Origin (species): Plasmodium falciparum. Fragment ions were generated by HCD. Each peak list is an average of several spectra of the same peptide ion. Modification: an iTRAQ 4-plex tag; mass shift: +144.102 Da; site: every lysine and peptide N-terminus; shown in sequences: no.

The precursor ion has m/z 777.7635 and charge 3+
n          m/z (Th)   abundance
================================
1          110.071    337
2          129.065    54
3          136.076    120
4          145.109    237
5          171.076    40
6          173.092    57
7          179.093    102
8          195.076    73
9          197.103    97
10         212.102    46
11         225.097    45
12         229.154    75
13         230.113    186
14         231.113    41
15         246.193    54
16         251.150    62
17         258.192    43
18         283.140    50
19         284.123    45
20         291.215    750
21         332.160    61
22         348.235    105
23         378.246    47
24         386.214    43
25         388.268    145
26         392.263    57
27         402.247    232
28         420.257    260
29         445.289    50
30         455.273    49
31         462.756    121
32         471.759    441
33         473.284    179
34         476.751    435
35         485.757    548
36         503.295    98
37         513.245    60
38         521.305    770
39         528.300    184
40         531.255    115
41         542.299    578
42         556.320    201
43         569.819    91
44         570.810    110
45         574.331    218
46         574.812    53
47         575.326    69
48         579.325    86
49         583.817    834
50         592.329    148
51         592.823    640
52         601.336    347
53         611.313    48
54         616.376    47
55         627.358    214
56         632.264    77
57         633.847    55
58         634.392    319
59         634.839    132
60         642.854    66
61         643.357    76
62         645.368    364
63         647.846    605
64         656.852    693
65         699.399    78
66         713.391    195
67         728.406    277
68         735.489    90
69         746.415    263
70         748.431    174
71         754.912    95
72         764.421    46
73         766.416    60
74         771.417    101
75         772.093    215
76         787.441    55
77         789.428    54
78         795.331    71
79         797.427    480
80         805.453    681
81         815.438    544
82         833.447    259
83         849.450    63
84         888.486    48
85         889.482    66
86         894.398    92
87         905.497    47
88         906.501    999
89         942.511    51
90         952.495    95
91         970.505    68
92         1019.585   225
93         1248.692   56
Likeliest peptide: ISQTATSHLTQITGNLTEK
Probability: 99%
Matched intensity: 76%
Order not shown by the fragments: S2-Q3
Peak identities: 110.071 -> imm H, 145.109 -> tag ion, 173.092 -> internal-TA, 197.103 -> internal-SH-CO, 212.102 -> internal-QT-H2O, 225.097 -> internal-SH, 230.113 -> internal-QT, 231.113 -> internal-QT isotope, 251.150 -> internal-HL, 258.192 -> b_1, 291.215 -> y_1, 402.247 -> y_2-H2O, 420.257 -> y_2, 445.289 -> a_3, 455.273 -> b_3-H2O, 473.284 -> b_3, 476.751 -> b_8-H2O++, 485.757 -> b_8++, 503.295 -> y_3-H2O, 521.305 -> y_3, 542.299 -> b_9++, 556.320 -> b_4-H2O, 574.331 -> b_4, 575.326 -> b_4 isotope, 583.817 -> b_10-H2O++, 592.823 -> b_10++, 616.376 -> y_4-H2O, 627.358 -> b_5-H2O, 634.392 -> y_4, 645.368 -> b_5, 647.846 -> b_11-H2O++, 656.852 -> b_11++, 713.391 -> b_12++, 728.406 -> b_6-H2O, 746.415 -> b_6, 748.431 -> y_5, 754.912 -> b_13-H2O++, 772.093 -> parent-NH3+++, 787.441 -> y_6-H2O, 805.453 -> y_6, 815.438 -> b_7-H2O, 833.447 -> b_7, 849.450 -> b_15++, 888.486 -> y_7-H2O, 889.482 -> y_7-NH3, 906.501 -> y_7, 942.511 -> a_8, 952.495 -> b_8-H2O, 970.505 -> b_8, 1019.585 -> y_8, 1248.692 -> y_10